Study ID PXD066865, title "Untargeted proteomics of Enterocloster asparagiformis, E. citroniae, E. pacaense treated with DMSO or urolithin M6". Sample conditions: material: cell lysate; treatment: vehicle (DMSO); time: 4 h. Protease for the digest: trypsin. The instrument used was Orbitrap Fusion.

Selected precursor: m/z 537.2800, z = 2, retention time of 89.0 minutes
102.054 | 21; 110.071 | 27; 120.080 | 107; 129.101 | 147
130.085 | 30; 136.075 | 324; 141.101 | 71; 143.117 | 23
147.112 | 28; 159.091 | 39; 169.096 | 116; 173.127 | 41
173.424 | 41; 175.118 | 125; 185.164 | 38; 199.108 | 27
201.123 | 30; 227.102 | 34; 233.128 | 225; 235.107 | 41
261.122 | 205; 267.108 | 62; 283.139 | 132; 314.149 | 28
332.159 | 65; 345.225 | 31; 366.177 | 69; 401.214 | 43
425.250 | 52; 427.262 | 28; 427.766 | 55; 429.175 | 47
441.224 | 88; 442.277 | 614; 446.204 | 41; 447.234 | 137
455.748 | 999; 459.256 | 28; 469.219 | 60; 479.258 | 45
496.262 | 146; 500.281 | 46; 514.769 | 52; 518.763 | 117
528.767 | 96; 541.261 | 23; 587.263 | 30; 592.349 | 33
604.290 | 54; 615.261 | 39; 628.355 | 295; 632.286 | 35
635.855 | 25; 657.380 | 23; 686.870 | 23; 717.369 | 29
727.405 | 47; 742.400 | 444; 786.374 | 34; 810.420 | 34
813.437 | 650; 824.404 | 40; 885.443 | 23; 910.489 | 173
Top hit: YPANWPGLR
Probability: 0.99
Elemental formula: C51H72N14O12 | Calculated mass: 1072.5454 Da | Matched intensity: 74% | Backbone bonds with an ion: 7 of 8 | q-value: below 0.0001 | Protein: Class II fructose-1,6-bisphosphate aldolase (fba, A0A3E2VSQ5) | Taxon: Enterocloster citroniae | Order not shown by the fragments: G7-L8
Annotated peaks:
102.054 | 21 <n/a>; 110.071 | 27 <n/a>; 120.080 | 107 <n/a>; 129.101 | 147 <n/a>
130.085 | 30 <n/a>; 136.075 | 324 <immonium Y>; 141.101 | 71 <internal-PA-CO>; 143.117 | 23 <n/a>
147.112 | 28 <n/a>; 159.091 | 39 <immonium W>; 169.096 | 116 <internal-PA>; 173.127 | 41 <n/a>
173.424 | 41 <n/a>; 175.118 | 125 <y1>; 185.164 | 38 <n/a>; 199.108 | 27 <n/a>
201.123 | 30 <n/a>; 227.102 | 34 <n/a>; 233.128 | 225 <a2>; 235.107 | 41 <n/a>
261.122 | 205 <b2>; 267.108 | 62 <n/a>; 283.139 | 132 <internal-PAN>; 314.149 | 28 <b3-H2O>
332.159 | 65 <b3>; 345.225 | 31 <y3>; 366.177 | 69 <n/a>; 401.214 | 43 <n/a>
425.250 | 52 <y4-NH3>; 427.262 | 28 <n/a>; 427.766 | 55 <n/a>; 429.175 | 47 <b4-NH3>
441.224 | 88 <n/a>; 442.277 | 614 <y4>; 446.204 | 41 <b4>; 447.234 | 137 <y8-NH3²⁺>
455.748 | 999 <y8²⁺>; 459.256 | 28 <n/a>; 469.219 | 60 <internal-PANW>; 479.258 | 45 <n/a>
496.262 | 146 <n/a>; 500.281 | 46 <n/a>; 514.769 | 52 <n/a>; 518.763 | 117 <n/a>
528.767 | 96 <p-NH3²⁺>; 541.261 | 23 <n/a>; 587.263 | 30 <n/a>; 592.349 | 33 <n/a>
604.290 | 54 <a5>; 615.261 | 39 <b5-NH3>; 628.355 | 295 <y5>; 632.286 | 35 <b5>
635.855 | 25 <n/a>; 657.380 | 23 <n/a>; 686.870 | 23 <n/a>; 717.369 | 29 <n/a>
727.405 | 47 <n/a>; 742.400 | 444 <y6>; 786.374 | 34 <n/a>; 810.420 | 34 <n/a>
813.437 | 650 <y7>; 824.404 | 40 <n/a>; 885.443 | 23 <n/a>; 910.489 | 173 <y8>